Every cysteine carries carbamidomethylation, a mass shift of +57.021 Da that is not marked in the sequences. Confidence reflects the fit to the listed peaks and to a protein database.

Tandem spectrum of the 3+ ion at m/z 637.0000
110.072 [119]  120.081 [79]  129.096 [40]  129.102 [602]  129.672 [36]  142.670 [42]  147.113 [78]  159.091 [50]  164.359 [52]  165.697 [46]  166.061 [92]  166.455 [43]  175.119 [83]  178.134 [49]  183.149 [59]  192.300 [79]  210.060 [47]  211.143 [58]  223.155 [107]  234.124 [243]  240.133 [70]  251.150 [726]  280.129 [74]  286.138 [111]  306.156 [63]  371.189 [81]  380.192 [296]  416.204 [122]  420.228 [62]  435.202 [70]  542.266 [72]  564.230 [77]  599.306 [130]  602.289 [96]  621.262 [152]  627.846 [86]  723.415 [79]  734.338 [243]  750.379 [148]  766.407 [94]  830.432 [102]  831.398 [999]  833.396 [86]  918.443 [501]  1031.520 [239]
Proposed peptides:
1. LHELQEKLSPLGEEMR (near certain, 99%)
Modifications: none; Formula: C82H137N23O27S; Theoretical neutral mass: 1907.9775 Da; Precursor error: +0.4 ppm; Explained intensity: 62%; Bonds covered: 12 of 15; Protein: Apolipoprotein A-I (APOA1, P02647); Protein's organism: Homo sapiens; Residues whose order the peaks leave open: L4-E6, G12-E13
Assignments: {"175.119": "y1", "306.156": "y2", "435.202": "y3", "621.262": "y5", "734.338": "y6", "831.398": "y7", "416.204": "y7²⁺", "918.443": "y8", "1031.520": "y9", "599.306": "y15³⁺", "251.150": "b2", "380.192": "b3", "750.379": "b6", "223.155": "a2", "183.149": "int. PL-CO", "211.143": "int. PL", "371.189": "int. ELQ", "110.072": "imm H"}

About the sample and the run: Sample origin: Homo sapiens. The peptides come from proteins digested with trypsin. Fragmentation mode: HCD.